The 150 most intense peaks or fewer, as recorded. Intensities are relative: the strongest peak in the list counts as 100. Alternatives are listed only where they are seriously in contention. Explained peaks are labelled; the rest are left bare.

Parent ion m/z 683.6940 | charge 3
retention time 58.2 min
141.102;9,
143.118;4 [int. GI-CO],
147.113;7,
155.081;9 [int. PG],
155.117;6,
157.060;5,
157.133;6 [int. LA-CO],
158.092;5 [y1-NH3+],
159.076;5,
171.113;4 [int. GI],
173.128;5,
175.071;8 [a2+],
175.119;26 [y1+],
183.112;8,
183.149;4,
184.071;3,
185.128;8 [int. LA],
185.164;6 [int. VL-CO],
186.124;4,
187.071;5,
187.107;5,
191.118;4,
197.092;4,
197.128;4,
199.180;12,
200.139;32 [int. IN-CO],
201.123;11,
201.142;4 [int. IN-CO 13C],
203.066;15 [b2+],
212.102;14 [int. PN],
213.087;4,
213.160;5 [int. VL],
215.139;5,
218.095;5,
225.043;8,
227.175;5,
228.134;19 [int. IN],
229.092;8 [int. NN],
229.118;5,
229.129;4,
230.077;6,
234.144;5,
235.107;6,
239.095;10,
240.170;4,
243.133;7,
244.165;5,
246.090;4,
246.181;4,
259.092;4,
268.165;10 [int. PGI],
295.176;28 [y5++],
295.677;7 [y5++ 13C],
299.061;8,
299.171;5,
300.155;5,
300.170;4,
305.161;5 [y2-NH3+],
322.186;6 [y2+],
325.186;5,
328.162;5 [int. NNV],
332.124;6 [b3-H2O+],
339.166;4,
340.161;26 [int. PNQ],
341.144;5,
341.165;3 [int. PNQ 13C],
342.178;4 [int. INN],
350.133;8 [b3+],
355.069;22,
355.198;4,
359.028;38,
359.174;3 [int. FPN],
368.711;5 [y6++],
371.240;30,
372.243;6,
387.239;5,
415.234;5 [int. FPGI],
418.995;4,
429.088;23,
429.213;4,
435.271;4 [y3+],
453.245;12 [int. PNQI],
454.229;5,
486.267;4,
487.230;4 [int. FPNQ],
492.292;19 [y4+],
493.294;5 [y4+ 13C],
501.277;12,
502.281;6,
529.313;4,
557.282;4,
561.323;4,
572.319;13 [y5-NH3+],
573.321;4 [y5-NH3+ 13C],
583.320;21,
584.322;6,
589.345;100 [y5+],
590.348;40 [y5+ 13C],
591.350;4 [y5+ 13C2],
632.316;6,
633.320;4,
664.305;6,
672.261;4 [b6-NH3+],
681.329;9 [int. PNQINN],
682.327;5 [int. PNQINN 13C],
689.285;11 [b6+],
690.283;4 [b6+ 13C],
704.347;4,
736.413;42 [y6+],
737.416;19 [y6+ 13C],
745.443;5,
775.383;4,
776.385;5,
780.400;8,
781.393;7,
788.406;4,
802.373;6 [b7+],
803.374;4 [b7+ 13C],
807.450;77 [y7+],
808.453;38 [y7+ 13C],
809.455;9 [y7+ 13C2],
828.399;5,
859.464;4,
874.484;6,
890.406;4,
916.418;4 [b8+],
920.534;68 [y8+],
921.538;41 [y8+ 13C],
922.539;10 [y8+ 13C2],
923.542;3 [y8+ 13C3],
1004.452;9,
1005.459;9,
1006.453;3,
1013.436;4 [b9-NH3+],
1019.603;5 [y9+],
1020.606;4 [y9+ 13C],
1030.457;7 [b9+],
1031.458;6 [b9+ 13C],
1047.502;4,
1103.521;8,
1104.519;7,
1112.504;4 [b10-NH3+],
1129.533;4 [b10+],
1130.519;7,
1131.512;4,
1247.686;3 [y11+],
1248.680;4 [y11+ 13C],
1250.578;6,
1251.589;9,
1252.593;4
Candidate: SDFPNQINNVLAFPGIFR
Confidence: 0.90
Calculated mass: 2048.0480 Da
Share of listed intensity explained: 61%
Precursor neutral mass: 2048.060 Da

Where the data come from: Sample conditions: organism: SEM1b microbial consortium (Ruminiclostridium thermocellum, Coprothermobacter proteolyticus, Methanothermobacter thermautotrophicus and others); material: cells from culture; medium: spruce cellulose medium; time: 13 h. Proteins were proteolysed with trypsin. Note that the data were acquired on Q Exactive with HCD fragmentation.